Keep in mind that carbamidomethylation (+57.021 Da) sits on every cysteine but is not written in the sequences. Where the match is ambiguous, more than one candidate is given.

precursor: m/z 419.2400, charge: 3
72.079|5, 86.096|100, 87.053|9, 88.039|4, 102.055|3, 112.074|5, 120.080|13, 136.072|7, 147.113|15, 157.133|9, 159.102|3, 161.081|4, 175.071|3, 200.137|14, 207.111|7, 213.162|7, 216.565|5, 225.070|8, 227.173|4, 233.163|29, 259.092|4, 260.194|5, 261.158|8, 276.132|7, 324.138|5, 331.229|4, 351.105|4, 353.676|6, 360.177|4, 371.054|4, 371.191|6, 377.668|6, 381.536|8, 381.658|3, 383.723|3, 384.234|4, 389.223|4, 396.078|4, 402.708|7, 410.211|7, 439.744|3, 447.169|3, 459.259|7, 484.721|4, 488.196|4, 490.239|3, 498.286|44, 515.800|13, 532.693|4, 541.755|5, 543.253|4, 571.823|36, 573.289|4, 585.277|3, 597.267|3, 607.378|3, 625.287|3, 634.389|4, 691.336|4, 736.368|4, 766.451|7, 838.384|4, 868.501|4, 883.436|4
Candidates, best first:
1. IFGATHAINALK, probable, 90%
Chemical formula: C58H94N16O15 | Intensity explained: 51% | Order not fixed by the main ion series: G3-A4, H6-N9
Fragment matches: imm. L/I (86.096), imm. F (120.080), y1 (147.113), a2 (233.163), y2 (260.194), b2 (261.158), internal FGA (276.132), y3 (331.229), b4 (389.223), y10(2+) (498.286), y11(2+) (571.823), y7 (766.451)

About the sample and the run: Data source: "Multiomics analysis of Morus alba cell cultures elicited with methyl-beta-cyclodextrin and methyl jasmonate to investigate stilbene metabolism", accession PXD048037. The origin of the sample is Morus alba. Peptides were generated by digestion with trypsin. Instrument = 6550 iFunnel Q-TOF LC/MS; fragmentation = CID.